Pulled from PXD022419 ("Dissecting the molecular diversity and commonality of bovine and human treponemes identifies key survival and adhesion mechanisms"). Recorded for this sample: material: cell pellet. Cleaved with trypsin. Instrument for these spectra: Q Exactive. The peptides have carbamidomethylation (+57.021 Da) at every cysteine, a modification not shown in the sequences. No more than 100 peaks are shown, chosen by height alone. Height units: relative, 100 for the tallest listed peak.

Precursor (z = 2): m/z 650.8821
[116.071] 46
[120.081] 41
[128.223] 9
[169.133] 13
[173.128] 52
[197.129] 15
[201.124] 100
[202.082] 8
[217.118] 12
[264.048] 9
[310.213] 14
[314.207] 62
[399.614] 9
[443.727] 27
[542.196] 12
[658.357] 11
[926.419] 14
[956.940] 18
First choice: SILIPVLSNFTP - 0.90
PTMs: none; Mass error: +4.5 ppm; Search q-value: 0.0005; From protein: UPF0056 membrane protein (FUT82_02905, A0A0B7H0S9); Protein positions: 194-205; Order not shown by the fragments: S1-I2, I4-F10
Fragment annotation:
- y1, 116.07
- immonium F, 120.08
- internal-PV-CO, 169.13
- a2, 173.13
- internal-PV, 197.13
- b2, 201.12
- internal-SN, 202.08
- y2, 217.12
- internal-IPV, 310.21
- b3, 314.21
- internal-PVLSNF, 658.36